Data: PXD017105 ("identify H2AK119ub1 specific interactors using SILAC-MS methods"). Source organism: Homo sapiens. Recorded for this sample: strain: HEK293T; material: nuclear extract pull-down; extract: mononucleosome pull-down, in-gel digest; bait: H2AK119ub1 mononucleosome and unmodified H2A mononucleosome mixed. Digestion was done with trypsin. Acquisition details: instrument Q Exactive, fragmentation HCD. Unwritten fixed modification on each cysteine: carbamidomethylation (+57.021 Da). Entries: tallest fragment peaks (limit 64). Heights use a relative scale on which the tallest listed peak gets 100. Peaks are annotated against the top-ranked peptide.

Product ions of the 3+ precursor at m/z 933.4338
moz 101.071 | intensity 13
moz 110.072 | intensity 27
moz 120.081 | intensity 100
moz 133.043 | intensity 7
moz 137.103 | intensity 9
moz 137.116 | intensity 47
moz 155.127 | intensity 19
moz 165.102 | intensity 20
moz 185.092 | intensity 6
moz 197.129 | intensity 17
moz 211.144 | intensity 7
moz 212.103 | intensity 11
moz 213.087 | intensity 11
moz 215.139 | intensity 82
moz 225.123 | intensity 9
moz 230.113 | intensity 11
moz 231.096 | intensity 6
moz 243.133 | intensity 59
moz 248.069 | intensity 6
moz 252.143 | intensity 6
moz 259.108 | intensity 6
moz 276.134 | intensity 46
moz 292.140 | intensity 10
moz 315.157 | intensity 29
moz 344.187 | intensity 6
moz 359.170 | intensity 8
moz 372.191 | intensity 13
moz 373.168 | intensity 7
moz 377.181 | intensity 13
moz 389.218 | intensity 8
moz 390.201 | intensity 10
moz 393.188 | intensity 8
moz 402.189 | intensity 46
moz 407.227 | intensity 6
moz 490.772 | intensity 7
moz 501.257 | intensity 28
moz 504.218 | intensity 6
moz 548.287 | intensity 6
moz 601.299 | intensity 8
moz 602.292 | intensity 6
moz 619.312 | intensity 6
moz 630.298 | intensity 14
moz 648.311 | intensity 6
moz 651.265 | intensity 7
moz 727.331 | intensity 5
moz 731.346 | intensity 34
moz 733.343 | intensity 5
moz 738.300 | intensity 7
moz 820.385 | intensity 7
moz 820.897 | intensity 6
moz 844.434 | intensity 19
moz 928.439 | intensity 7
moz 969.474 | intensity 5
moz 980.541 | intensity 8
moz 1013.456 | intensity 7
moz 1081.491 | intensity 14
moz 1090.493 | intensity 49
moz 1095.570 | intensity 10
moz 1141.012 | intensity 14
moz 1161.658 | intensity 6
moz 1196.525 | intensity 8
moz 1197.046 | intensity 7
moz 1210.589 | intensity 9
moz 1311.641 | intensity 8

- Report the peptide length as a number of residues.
  Residue count: 24.

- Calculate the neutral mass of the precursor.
  By the relation M = (m/z − 1.00728) × 3, M is 2797.280 Da.

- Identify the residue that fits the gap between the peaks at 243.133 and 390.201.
  The gap is 147.068, which matches phenylalanine (F), residue mass 147.068.

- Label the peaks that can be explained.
  120.081 [immonium F], 215.139 [a2], 243.133 [b2], 1090.493 [y19^2+], 137.116 [y1-18], 276.134 [internal FQ], 402.189 [y3], 731.346 [y6], 315.157 [y2], 501.257 [y4], 110.072 [immonium H], 155.127 [y1], 844.434 [y7], 630.298 [y5], 1081.491 [y19-18^2+], 1141.012 [y20^2+], 377.181 [internal FQT], 372.191 [b3-18], 101.071 [immonium Q], 230.113 [internal QT], 213.087 [internal TE-18], 212.103 [internal QT-18], 1095.570 [y9], 390.201 [b3], 292.140 [internal PGH], 1210.589 [y10], 225.123 [b2-18], 393.188 [internal TPGH], 980.541 [y8], 1311.641 [y11], 359.170 [internal FQT-18], 601.299 [b5-18], 389.218 [internal LFQ], 1196.525 [y21-17^2+], 133.043 [immonium C(cam)], 1013.456 [y17^2+], 490.772 [y8^2+], 548.287 [y9^2+], 619.312 [b5], 231.096 [internal TE], 248.069 [internal SC], 252.143 [internal DK(+8.01)]

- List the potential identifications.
  ELFQTPGHTEESMTDDK(+8.01)ITEVSCK(+8.01), almost certain

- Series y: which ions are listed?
  y1, y2, y3, y4, y5, y6, y7, y8, y9, y10, y11, y17, y19 and y20.